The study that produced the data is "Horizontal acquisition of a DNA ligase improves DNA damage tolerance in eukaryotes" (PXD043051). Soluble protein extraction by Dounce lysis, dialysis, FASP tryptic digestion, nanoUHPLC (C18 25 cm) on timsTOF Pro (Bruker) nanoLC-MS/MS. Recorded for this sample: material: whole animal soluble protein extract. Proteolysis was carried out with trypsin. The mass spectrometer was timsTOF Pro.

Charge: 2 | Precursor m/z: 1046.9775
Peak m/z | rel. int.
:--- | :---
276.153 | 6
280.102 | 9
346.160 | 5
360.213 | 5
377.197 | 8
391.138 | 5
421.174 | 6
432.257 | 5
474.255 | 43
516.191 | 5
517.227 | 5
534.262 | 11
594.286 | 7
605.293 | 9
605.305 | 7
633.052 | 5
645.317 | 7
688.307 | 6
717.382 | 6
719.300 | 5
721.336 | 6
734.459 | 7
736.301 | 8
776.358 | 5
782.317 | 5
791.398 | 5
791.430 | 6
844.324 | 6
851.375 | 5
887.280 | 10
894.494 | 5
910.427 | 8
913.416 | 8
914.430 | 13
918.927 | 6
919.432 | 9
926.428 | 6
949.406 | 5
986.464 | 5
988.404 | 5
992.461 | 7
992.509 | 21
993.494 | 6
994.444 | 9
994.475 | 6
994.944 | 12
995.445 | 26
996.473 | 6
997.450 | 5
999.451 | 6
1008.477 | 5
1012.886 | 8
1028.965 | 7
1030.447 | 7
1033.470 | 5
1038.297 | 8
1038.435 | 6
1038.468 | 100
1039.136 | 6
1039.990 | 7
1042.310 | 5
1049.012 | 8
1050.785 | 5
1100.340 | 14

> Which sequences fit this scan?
{"QEYIANGHGEYEEVPTEK": "99%"}

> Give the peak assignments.
- 1038.468: prec-NH3^2+
- 474.255: y4
- 534.262: b4
- 605.293: b5
- 377.197: y3
- 913.416: b8
- 276.153: y2
- 421.174: b3
- 994.475: y8
- 517.227: b4-NH3
- 776.358: b7

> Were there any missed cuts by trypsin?
Zero missed sites.

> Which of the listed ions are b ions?
b3, b4, b5, b7 and b8.

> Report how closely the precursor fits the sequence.
The m/z calculates to 1046.9765, so the error is +0.9 ppm.